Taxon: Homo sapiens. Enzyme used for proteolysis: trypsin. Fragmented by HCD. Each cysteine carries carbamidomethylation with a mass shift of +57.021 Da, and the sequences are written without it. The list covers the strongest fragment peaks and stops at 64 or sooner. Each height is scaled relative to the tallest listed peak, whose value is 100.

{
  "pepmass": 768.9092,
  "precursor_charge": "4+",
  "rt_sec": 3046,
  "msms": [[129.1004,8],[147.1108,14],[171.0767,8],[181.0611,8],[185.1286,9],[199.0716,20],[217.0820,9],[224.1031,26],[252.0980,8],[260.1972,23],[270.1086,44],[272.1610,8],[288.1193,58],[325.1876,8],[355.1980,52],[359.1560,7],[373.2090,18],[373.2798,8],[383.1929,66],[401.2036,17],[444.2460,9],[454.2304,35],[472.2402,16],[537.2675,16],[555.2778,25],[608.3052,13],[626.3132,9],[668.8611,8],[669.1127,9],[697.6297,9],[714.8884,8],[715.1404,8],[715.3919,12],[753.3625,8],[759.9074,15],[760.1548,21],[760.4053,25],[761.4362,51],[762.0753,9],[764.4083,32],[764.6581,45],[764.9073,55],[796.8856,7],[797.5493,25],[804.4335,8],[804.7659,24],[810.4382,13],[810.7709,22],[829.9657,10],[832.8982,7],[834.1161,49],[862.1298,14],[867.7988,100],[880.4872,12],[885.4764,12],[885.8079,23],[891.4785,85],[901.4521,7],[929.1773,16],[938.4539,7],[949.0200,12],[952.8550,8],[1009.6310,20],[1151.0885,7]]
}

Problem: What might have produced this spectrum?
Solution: ESALATAQQYLHTHPSGRDPDTPILIIK [99%]

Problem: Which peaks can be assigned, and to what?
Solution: [(867.80, "y23+++"), (891.48, "y24+++"), (383.19, "b4-H2O"), (288.12, "b3"), (764.91, "parent-NH3++++ M+1"), (761.44, "y14++"), (834.12, "y22+++"), (764.66, "parent-NH3++++"), (270.11, "b3-H2O"), (454.23, "b5-H2O"), (764.41, "parent-H2O++++"), (555.28, "b6-H2O"), (797.55, "y7"), (260.20, "y2"), (810.77, "y21+++ M+1"), (199.07, "b2-H2O"), (1009.63, "y9"), (373.21, "a4"), (401.20, "b4"), (929.18, "y25+++"), (472.24, "b5"), (147.11, "y1"), (810.44, "y21+++"), (949.02, "y17++"), (715.39, "y26++++ M+2"), (880.49, "y16++"), (829.97, "y15++"), (444.25, "a5"), (217.08, "b2"), (626.31, "b7-H2O"), (185.13, "int(AL)"), (952.86, "y26+++"), (272.16, "int(SAL)"), (715.14, "y26++++ M+1"), (714.89, "y26++++"), (373.28, "y3")]